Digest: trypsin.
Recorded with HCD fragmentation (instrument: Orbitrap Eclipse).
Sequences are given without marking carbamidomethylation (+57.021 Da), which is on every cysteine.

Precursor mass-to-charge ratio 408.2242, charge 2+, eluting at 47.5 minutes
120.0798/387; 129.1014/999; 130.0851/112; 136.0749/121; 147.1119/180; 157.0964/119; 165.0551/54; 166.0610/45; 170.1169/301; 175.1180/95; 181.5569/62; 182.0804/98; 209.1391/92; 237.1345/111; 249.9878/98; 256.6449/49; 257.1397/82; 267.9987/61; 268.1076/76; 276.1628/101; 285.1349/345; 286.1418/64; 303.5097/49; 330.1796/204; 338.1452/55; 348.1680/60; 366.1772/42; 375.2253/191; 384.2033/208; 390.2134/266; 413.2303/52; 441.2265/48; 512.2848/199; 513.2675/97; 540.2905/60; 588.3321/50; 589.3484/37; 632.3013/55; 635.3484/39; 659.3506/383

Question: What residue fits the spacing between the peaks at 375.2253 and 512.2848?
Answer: With a residue mass of 137.0589, histidine (H) matches the gap of 137.0595.

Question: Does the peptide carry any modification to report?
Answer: No modifications to list.

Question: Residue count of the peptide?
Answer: Number of residues: 7.

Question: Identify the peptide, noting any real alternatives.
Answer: GVFHVEK [good]

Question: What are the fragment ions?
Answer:
  147.1119 y1 +K
  375.2253 y3 +VE
  512.2848 y4 +H
  256.6449 y4^2+
  659.3506 y5 +F
  330.1796 y5^2+
  157.0964 b2 +GV
  441.2265 b4 +FH
  540.2905 b5 +V
  130.0851 y1-NH3
  129.1014 a2
  413.2303 a4
  209.1391 internal-HV-CO
  237.1345 internal-HV
  257.1397 internal-FH-CO
  285.1349 internal-FH
  348.1680 internal-HVE-H2O
  366.1772 internal-HVE
  384.2033 internal-VFH
  120.0798 immonium F

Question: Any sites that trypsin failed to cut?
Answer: Count: 0.

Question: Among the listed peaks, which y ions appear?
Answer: y1, y3, y4 and y5.